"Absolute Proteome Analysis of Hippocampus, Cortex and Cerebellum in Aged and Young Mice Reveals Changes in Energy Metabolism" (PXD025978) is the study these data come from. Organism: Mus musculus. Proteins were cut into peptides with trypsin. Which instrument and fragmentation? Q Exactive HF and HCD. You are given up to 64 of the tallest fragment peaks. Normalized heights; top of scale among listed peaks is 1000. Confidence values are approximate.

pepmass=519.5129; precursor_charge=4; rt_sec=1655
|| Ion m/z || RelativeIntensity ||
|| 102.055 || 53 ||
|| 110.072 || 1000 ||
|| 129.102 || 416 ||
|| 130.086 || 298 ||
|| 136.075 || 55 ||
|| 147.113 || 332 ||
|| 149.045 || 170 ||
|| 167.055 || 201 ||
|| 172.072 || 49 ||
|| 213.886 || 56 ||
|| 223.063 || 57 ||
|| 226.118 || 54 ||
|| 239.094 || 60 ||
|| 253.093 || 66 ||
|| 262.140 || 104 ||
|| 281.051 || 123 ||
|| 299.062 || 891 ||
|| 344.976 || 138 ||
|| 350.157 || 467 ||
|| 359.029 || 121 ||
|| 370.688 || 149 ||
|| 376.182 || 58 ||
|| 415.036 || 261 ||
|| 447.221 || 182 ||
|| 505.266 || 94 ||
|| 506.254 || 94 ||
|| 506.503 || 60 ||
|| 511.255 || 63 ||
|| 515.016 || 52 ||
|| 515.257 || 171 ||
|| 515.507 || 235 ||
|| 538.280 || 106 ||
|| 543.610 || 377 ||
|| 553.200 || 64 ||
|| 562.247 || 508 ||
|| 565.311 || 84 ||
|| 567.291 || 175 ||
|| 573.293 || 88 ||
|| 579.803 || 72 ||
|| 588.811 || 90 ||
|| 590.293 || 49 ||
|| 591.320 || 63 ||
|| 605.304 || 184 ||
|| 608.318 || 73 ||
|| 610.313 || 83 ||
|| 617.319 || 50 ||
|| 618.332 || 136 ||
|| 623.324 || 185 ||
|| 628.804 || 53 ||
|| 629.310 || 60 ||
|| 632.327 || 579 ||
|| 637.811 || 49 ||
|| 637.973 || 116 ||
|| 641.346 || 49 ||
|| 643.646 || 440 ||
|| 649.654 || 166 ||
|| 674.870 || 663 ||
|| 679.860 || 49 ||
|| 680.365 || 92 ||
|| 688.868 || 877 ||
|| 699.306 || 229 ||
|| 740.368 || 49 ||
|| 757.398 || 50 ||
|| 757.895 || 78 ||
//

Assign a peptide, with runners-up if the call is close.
{"RYLSAQREATSLHDANDK": "99%"}

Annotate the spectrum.
147.113 (y1), 262.140 (y2), 376.182 (y3), 447.221 (y4), 562.247 (y5), 699.306 (y6), 350.157 (y6^2), 591.320 (b5), 588.811 (b10^2), 632.327 (b11^2), 688.868 (b12^2), 757.398 (b13^2), 505.266 (b13^3), 543.610 (b14^3), 567.291 (b15^3), 605.304 (b16^3), 643.646 (b17^3), 129.102 (y1-18), 130.086 (y1-17), 579.803 (b10-18^2), 623.324 (b11-18^2), 679.860 (b12-18^2), 515.257 (precursor-17^4), 253.093 (int HD), 102.055 (imm. E), 110.072 (imm. H), 136.075 (imm. Y), 515.507 (precursor-17^4 13C), 757.895 (b13^2 13C)